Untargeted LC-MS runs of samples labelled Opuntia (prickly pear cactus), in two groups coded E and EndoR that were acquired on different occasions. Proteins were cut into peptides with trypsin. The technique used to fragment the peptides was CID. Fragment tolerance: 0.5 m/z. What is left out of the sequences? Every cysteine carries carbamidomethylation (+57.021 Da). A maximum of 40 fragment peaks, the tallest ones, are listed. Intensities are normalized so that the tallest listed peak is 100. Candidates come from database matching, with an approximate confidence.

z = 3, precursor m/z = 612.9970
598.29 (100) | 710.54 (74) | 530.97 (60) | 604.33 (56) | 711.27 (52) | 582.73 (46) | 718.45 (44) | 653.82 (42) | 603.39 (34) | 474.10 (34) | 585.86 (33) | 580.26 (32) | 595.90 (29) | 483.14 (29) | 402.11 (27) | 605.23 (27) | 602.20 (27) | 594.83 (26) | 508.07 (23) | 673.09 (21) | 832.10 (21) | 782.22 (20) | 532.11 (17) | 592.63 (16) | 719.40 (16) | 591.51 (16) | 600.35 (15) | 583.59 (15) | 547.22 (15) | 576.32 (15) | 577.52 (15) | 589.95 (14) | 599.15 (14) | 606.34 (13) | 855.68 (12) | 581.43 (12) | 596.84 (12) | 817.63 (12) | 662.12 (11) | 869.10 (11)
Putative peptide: IAHLQAM[+15.9949]LAQAAAEGAVR
ID confidence: 0.90
Modifications: oxidation on M7 | Matched intensity: 33% | Backbone bonds with an ion: 7 of 17 | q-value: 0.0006 | Residues whose order the peaks leave open: I1-A9, G15-A16
Marked peaks: 402.11 [y4]; 483.14 [b9²⁺]; 530.97 [y5]; 532.11 [y5 M+1]; 547.22 [b10²⁺]; 582.73 [b11²⁺]; 602.20 [y6 or y12²⁺]; 653.82 [b13²⁺]; 673.09 [y7]; 718.45 [b14²⁺]; 782.22 [b16²⁺]; 832.10 [b17²⁺]